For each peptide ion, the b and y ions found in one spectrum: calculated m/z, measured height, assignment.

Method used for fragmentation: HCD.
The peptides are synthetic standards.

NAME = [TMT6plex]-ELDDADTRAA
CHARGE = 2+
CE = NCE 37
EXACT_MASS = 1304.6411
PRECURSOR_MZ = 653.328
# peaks
161.09=20 = y2
317.19=20 = y3
359.21=140 = b1
418.24=1000 = y4
472.30=50 = b2
573.29=110 = b8 2+
587.32=150 = b3
604.30=130 = y6
608.80=20 = b9 2+
702.35=240 = b4
719.33=80 = y7
773.39=80 = b5
834.36=20 = y8
888.41=450 = b6
947.44=40 = y9
989.46=20 = b7

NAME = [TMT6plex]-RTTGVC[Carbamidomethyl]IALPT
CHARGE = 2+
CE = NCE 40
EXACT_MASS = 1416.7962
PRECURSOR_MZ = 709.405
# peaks
217.12=890 = y2
330.20=30 = y3
372.73=30 = b5 2+
386.27=40 = b1
452.75=1000 = b6 2+
509.29=530 = b7 2+
544.81=550 = b8 2+
601.35=30 = b9 2+
645.39=30 = b4
744.46=50 = b5
904.49=180 = b6
931.49=10 = y9
1017.57=120 = b7
1088.61=310 = b8
1201.69=60 = b9

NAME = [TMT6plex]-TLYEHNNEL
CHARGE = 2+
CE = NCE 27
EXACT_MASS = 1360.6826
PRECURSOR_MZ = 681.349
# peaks
331.22=20 = b1
375.19=30 = y3
437.24=140 = b5 2+
444.30=30 = b2
489.23=40 = y4
494.26=350 = b6 2+
551.28=410 = b7 2+
607.37=30 = b3
615.80=1000 = b8 2+
626.29=70 = y5
736.41=180 = b4
755.33=10 = y6
873.47=130 = b5
987.51=40 = b6

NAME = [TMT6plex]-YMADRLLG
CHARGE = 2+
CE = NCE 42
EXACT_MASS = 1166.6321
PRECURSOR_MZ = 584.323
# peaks
189.12=220 = y2
302.21=160 = y3
393.23=630 = b1
433.72=870 = b5 2+
458.31=1000 = y4
490.27=140 = b6 2+
524.27=640 = b2
546.81=80 = b7 2+
573.34=70 = y5
595.31=500 = b3
644.37=130 = y6
710.34=830 = b4
775.41=270 = y7

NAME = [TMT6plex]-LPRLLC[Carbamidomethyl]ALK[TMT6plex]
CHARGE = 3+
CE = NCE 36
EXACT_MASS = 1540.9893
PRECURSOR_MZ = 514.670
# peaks
245.18=37 = y2 2+
298.71=519 = b3 2+
343.25=741 = b1
355.25=74 = b4 2+
360.72=111 = y4 2+
376.28=1000 = y1
411.79=74 = b5 2+
489.36=889 = y2
491.81=185 = b6 2+
527.33=185 = b7 2+
560.40=852 = y3
583.87=222 = b8 2+
600.38=1000 = y8 2+
720.43=889 = y4
822.58=37 = b5
833.51=222 = y5
946.60=185 = y6
1053.64=74 = b7
1166.73=111 = b8

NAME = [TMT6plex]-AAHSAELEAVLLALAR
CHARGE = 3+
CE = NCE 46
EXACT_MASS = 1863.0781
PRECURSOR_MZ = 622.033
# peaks
175.12=370 = y1
246.16=80 = y2
255.16=900 = b3 2+
298.67=910 = b4 2+
301.21=230 = b1
334.19=460 = b5 2+
359.24=80 = y3
372.24=890 = b2
398.71=1000 = b6 2+
430.28=220 = y4
455.25=180 = b7 2+
509.30=380 = b3
519.77=140 = b8 2+
543.36=250 = y5
555.29=60 = b9 2+
596.34=190 = b4
656.45=290 = y6
667.37=120 = b5
755.51=140 = y7
796.42=160 = b6
826.55=190 = y8
909.50=30 = b7
955.59=140 = y9
1038.54=20 = b8
1068.68=50 = y10
1197.72=20 = y11

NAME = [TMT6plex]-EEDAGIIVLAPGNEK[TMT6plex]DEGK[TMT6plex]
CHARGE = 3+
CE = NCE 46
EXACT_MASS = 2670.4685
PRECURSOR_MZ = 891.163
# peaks
359.21=220 = b1
376.28=80 = y1
433.30=150 = y2
488.26=150 = b2
517.82=20 = y5 2+
562.34=170 = y3
603.28=640 = b3
667.87=10 = y8 2+
674.32=210 = b4
677.37=60 = y4
716.40=50 = y9 2+
731.34=1000 = b5
844.42=670 = b6
957.51=260 = b7
1034.62=20 = y5
1055.58=10 = b16 2+
1056.58=90 = b8
1169.66=20 = b9
1277.71=20 = y7
1431.78=20 = y9

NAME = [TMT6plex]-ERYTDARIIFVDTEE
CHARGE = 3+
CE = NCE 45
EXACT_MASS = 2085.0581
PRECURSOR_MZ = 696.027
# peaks
148.06=1000 = y1
258.16=333 = b2 2+
277.10=37 = y2
339.69=19 = b3 2+
359.21=259 = b1
390.22=74 = b4 2+
447.73=981 = b5 2+
483.25=204 = b6 2+
515.31=130 = b2
561.30=611 = b7 2+
617.84=148 = b8 2+
674.38=241 = b9 2+
678.38=19 = b3
747.92=204 = b10 2+
779.42=74 = b4
797.45=167 = b11 2+
854.96=315 = b12 2+
894.45=685 = b5
965.48=93 = y8